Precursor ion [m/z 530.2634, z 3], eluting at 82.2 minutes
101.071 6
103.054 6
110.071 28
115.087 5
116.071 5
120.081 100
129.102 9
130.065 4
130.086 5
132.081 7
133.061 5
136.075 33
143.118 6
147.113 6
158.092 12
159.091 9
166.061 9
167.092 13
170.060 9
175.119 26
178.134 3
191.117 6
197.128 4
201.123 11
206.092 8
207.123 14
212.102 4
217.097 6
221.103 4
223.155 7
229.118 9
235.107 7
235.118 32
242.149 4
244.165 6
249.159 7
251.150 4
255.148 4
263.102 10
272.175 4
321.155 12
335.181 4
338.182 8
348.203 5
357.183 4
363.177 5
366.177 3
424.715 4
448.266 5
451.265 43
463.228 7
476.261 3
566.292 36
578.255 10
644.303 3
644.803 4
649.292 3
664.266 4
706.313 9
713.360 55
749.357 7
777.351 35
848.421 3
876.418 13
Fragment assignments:
ion	m/z
a2	101.071
Imm-H	110.071
Imm-F	120.081
Imm-Y	136.075
y1-NH3	158.092
y1	175.119
internal ID-CO	201.123
internal PH-CO	207.123
internal HI-CO	223.155
internal ID	229.118
internal FD-CO	235.107
internal PH	235.118
internal HI	251.150
internal FD	263.102
y2-NH3	321.155
a4	335.181
y2	338.182
internal PHI	348.203
y5^2	357.183
b4	363.177
internal HID	366.177
a5	448.266
y3	451.265
internal PHID	463.228
b5	476.261
y4	566.292
internal PHIDD	578.255
internal PHIDDA	649.292
b7	706.313
y5	713.360
a8	749.357
b8	777.351
a9	848.421
b9	876.418
Rank 1: GAPHIDDAVFDLYR (confident, 99%)
Explained intensity: 77%
Backbone bonds with an ion: 9 of 13
Protein: glutaminase (Bma-glna-3, A0A4E9F062)
Residues: 18-31
Measured neutral mass: 1587.768 Da
Order taken from the database: G1-H4

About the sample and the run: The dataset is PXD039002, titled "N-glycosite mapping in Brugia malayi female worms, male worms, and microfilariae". The sample material stems from Brugia malayi. Conditions of this sample: material: microfilariae; time: microfilariae; treatment: PNGase F deglycosylation in 18O water; extract: total tryptic peptides (no enrichment). Enzyme: trypsin. Recorded with HCD fragmentation (instrument: Q Exactive).